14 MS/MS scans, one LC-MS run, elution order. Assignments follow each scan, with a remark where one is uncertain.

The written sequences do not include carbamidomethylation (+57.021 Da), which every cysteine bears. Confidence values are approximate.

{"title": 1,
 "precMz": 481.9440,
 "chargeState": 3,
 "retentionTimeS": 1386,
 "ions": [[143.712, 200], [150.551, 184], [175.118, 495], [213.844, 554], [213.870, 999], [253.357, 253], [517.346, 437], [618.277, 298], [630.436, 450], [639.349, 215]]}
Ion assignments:
175.118: y1
517.346: y4
630.436: y5
618.277: b6
Proposed peptide: DKTGTDPVITLKR [fairly high]
Modified residues: none; Theoretical neutral mass: 1442.8093 Da; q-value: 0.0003; Species: Mycobacterium tuberculosis; Precursor neutral mass: 1442.810 Da

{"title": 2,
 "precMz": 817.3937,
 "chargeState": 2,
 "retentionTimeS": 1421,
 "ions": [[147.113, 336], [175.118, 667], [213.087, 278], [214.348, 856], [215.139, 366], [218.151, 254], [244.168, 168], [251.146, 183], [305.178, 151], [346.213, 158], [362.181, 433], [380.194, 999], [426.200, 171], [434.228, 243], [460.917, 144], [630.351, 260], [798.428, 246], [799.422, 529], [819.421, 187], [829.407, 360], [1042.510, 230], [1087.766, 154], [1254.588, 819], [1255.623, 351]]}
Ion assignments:
147.113: y1
218.151: y2
346.213: y3
829.407: y8
1042.510: y10
1254.588: y12
380.194: b3
362.181: b3-H2O
215.139: a2
213.087: int PD
426.200: int PDVN
Proposed peptide: ELHPDVNPDEAAQAK [fairly high]
Modified residues: none; Theoretical neutral mass: 1632.7744 Da; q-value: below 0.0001; Species: Mycobacterium tuberculosis; Precursor neutral mass: 1632.773 Da

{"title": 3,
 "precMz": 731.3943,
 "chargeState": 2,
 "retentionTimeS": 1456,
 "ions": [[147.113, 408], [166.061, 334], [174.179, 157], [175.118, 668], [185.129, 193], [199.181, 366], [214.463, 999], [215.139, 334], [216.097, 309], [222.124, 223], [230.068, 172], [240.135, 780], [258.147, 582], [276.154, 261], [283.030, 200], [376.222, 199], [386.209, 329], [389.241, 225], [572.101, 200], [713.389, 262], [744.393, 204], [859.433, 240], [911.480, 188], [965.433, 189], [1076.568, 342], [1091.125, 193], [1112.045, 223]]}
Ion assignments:
147.113: y1
276.154: y2
389.241: y3
1076.568: y10
258.147: b2
386.209: b3
240.135: b2-H2O
Proposed peptide: EKQDTTSAVLLEK [fairly high]
Modified residues: none; Theoretical neutral mass: 1460.7722 Da; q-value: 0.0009; Species: Mycobacterium tuberculosis; Precursor neutral mass: 1460.774 Da

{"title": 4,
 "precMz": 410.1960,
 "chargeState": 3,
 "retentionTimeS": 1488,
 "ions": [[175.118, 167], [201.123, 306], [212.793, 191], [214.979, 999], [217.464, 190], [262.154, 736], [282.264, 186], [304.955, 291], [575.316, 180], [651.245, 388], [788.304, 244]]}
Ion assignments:
175.118: y1
262.154: y2
651.245: y5
788.304: y6
201.123: a2
Proposed peptide: IDLVHCNDSR [fairly high]
Modified residues: only the fixed ones; Theoretical neutral mass: 1227.5666 Da; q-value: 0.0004; Species: Mycobacterium tuberculosis; Precursor neutral mass: 1227.566 Da

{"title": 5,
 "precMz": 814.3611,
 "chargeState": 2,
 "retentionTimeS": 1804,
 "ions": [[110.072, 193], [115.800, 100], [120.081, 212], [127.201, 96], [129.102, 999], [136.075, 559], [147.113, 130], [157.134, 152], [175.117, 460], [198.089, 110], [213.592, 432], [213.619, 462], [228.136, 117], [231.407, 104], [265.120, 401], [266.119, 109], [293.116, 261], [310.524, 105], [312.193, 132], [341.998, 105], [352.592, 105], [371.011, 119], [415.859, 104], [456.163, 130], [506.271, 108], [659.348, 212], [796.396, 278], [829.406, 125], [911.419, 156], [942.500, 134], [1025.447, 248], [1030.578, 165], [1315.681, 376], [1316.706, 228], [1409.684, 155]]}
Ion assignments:
175.117: y1
659.348: y6
796.396: y7
911.419: y8
1025.447: y9
293.116: b2
456.163: b3
265.120: a2
266.119: int HGA
110.072: Imm-H
120.081: Imm-F
136.075: Imm-Y
Proposed peptide: EYYFNDHGAQIDR [fairly high]
Modified residues: none; Theoretical neutral mass: 1626.7063 Da; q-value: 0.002; Species: Mycobacterium tuberculosis; Precursor neutral mass: 1626.708 Da

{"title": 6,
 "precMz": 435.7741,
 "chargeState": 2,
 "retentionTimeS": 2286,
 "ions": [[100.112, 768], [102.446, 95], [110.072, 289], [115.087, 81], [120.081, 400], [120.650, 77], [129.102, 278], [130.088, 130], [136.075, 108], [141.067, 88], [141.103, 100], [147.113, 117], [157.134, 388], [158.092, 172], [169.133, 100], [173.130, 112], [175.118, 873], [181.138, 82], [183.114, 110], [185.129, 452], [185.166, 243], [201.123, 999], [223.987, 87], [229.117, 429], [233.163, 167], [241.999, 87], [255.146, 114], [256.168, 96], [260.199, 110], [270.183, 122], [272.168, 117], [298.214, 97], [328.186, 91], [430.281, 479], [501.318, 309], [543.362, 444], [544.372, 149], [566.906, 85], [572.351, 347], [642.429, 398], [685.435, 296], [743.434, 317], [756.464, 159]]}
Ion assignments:
175.118: y1
430.281: y4
543.362: y5
642.429: y6
229.117: b2
328.186: b3
158.092: y1-NH3
201.123: a2
270.183: int VLG
Proposed peptide: DIVLGVVR [high]
Modified residues: none; Theoretical neutral mass: 869.5335 Da; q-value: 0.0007; Precursor neutral mass: 869.534 Da

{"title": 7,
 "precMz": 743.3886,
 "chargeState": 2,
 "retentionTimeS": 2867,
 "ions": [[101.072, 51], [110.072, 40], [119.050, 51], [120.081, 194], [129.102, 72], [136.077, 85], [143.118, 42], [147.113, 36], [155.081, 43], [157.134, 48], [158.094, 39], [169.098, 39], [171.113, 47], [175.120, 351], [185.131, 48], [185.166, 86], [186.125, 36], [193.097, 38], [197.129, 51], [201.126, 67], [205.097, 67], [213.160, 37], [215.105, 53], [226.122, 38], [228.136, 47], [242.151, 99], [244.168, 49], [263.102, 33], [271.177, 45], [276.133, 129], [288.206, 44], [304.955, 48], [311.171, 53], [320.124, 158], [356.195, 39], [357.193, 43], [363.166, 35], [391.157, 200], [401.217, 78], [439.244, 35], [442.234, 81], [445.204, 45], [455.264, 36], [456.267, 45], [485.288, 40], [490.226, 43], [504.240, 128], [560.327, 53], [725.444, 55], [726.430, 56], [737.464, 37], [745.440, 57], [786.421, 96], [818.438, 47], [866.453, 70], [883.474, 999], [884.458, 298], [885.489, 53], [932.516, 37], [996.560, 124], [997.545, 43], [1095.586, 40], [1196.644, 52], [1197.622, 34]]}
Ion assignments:
175.120: y1
560.327: y5
786.421: y7
883.474: y8
442.234: y8++
996.560: y9
215.105: b2
490.226: b5
158.094: y1-NH3
866.453: y8-NH3
242.151: int GAL
320.124: int DFG
120.081: Imm-F
Proposed peptide: VDFGALPPEINSAR [fairly high]
Modified residues: none; Theoretical neutral mass: 1484.7623 Da; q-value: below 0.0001; Precursor neutral mass: 1484.763 Da

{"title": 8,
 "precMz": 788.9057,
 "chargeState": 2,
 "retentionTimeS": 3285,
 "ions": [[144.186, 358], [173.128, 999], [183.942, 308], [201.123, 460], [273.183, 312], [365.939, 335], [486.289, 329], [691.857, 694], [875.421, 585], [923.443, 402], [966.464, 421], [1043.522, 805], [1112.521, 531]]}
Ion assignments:
875.421: y8
1043.522: y10
201.123: b2
173.128: a2
Proposed peptide: TVIGYPAPNLMDTGK [low]
Precursor neutral mass: 1575.797 Da

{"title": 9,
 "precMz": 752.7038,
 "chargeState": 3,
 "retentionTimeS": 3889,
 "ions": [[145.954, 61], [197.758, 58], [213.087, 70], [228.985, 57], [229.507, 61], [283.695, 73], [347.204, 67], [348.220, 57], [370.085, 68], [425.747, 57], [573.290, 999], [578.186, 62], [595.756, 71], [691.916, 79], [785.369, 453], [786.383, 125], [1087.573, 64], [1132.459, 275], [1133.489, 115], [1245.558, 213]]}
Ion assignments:
347.204: y3
573.290: y5
785.369: y7
1132.459: b10
1245.558: b11
Proposed peptide: GFQSIHESDMLLLPDPETAR [fairly high]
Modified residues: none; Theoretical neutral mass: 2255.0892 Da; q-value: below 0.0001; Species: Mycobacterium tuberculosis; Precursor neutral mass: 2255.090 Da

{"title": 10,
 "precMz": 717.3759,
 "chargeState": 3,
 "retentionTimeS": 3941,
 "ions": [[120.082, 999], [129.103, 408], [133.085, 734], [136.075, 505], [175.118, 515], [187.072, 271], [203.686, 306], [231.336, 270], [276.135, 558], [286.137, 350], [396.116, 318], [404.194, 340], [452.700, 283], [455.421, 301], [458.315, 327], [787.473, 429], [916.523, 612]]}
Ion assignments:
175.118: y1
458.315: y4
787.473: y7
916.523: y8
276.135: b2
404.194: b3
187.072: int GE
120.082: Imm-F
136.075: Imm-Y
Proposed peptide: FQQVYVGEPSVEDTIGILR [fairly high]
Modified residues: none; Theoretical neutral mass: 2149.1055 Da; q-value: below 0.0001; Species: Mycobacterium tuberculosis; Precursor neutral mass: 2149.106 Da

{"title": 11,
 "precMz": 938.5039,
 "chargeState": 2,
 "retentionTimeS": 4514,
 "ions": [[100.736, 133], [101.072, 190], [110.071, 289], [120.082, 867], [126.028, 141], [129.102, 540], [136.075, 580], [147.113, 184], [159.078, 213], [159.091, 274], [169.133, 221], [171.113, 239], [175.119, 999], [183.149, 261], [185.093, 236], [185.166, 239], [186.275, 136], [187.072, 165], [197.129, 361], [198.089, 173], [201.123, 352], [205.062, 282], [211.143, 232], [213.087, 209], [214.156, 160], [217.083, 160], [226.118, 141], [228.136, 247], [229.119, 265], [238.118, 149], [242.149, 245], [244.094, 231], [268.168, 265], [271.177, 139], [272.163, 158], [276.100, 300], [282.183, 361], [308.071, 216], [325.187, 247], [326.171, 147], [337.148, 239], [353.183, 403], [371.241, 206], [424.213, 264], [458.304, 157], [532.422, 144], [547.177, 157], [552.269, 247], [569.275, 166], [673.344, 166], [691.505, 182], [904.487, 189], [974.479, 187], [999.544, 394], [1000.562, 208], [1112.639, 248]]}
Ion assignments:
175.119: y1
458.304: y4
999.544: y9
1112.639: y10
205.062: b2
276.100: b3
271.177: y2-NH3
101.072: Imm-Q
120.082: Imm-F
Proposed peptide: GM[Oxidation]AFLDLIQEGNLGLIR [fairly high]
Modified residues: oxidation on M2; Theoretical neutral mass: 1874.9924 Da; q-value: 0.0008; Species: Mycobacterium tuberculosis; Precursor neutral mass: 1874.993 Da

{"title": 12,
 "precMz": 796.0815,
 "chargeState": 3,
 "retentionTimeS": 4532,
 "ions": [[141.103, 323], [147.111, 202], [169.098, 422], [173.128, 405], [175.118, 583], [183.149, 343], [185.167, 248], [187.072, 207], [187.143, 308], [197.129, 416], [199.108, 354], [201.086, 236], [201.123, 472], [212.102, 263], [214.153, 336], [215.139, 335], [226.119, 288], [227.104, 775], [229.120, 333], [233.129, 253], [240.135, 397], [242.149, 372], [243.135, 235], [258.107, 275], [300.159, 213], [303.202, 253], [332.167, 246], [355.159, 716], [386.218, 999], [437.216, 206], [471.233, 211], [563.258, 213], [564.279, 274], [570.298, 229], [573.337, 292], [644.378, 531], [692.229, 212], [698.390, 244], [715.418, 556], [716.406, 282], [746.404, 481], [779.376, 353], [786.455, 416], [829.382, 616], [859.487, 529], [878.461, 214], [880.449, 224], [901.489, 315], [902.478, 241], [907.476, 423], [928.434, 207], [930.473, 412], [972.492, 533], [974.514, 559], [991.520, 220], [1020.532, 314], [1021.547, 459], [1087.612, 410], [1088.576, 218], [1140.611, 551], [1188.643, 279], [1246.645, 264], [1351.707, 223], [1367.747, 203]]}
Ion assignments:
147.111: y1
303.202: y3
573.337: y6
644.378: y7
715.418: y8
786.455: y9
901.489: y10
972.492: y11
1140.611: y13
564.279: b5
1020.532: b9
1246.645: b11
243.135: y5-NH3++
698.390: y8-NH3
240.135: int PAA
258.107: int AAD
Proposed peptide: FGPYVTEILPEPAADAAAAAQGVK [fairly high]
Modified residues: none; Theoretical neutral mass: 2385.2216 Da; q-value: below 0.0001; Species: Mycobacterium tuberculosis; Precursor neutral mass: 2385.223 Da

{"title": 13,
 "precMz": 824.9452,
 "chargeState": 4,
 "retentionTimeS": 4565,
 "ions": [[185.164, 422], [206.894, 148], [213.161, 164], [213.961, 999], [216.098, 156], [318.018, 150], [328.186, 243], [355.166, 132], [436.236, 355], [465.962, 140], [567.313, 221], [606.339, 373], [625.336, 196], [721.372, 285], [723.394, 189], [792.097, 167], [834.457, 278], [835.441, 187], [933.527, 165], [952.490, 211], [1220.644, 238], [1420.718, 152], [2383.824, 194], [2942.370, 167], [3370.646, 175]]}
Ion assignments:
436.236: y4
606.339: y6
721.372: y7
834.457: y8
933.527: y9
1220.644: y12
213.161: b2
328.186: b3
567.313: b6
723.394: b8
185.164: a2
216.098: int TN
Proposed peptide: VLDPAAGVTQLLSGVTNLQAQGTEVIDGISTTK [fairly high]
Modified residues: none; Theoretical neutral mass: 3295.7511 Da; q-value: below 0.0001; Species: Mycobacterium tuberculosis; Precursor neutral mass: 3295.752 Da

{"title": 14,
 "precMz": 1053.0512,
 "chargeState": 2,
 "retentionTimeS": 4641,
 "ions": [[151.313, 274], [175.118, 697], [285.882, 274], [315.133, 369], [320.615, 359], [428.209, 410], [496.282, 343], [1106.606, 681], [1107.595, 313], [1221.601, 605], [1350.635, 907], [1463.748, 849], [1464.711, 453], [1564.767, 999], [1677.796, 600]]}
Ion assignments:
175.118: y1
1106.606: y9
1463.748: y12
428.209: b5
315.133: int GAGE
Proposed peptide: IGAGELTLEDFLEQMLAVR [low]
Precursor neutral mass: 2104.088 Da

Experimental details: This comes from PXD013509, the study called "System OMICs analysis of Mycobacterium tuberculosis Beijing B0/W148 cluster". Organism: Mycobacterium tuberculosis. Cells grown statically in Middlebrook 7H9 with OADC, bead-beating lysis, SDS/DTT, 1D SDS-PAGE, in-gel trypsin digestion (fractionated or total load), C18 cleanup; nano-LC C18 with Q Exactive HF, data-dependent top-25 HCD. Cleavage enzyme: trypsin.